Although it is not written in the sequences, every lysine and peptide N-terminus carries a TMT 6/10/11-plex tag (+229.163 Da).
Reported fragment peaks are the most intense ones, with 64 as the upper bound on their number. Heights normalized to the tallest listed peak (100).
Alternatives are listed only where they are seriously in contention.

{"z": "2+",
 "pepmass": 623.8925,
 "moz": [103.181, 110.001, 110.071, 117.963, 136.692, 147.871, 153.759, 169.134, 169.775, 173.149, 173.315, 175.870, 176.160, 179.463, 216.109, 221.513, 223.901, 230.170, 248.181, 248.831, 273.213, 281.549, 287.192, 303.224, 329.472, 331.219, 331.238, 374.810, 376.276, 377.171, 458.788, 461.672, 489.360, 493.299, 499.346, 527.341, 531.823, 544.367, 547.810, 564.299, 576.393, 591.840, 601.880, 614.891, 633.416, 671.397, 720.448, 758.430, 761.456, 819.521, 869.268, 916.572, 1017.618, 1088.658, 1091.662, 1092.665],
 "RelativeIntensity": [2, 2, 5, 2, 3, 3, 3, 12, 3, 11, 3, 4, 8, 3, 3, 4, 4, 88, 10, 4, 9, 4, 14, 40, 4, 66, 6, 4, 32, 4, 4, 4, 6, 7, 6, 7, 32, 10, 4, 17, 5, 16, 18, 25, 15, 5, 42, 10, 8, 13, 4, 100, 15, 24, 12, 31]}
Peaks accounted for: whole tag = 230.170; a1 = 303.224; b1 = 331.219; y1 = 376.276; y7^2+ = 458.788; y2 = 489.360; a3 = 499.346; b3 = 527.341; y3 = 576.393; precursor-18^2+ = 614.891; y4 = 633.416; b5 = 671.397; y5 = 720.448; b6 = 758.430; y6 = 819.521; y7 = 916.572
Proposed peptide: TPVSGSLK, near certain, 99%
Modified residues: only the fixed ones
Elemental formula: C50[13C]8H101N11[15N]2O16
Precursor mass error: +0.5 ppm
Cleavages seen: 7 of 7
From protein: THO complex subunit 2 (THOC2, A0A8C0SXD5)
Location: 1385-1392
Order not fixed by the main ion series: none

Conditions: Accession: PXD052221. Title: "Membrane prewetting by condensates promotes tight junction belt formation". The sample was sourced from Canis lupus familiaris. Sample details: strain: MDCK-II. Enzyme used for proteolysis: trypsin. Mass spectrometer: Orbitrap Fusion Lumos.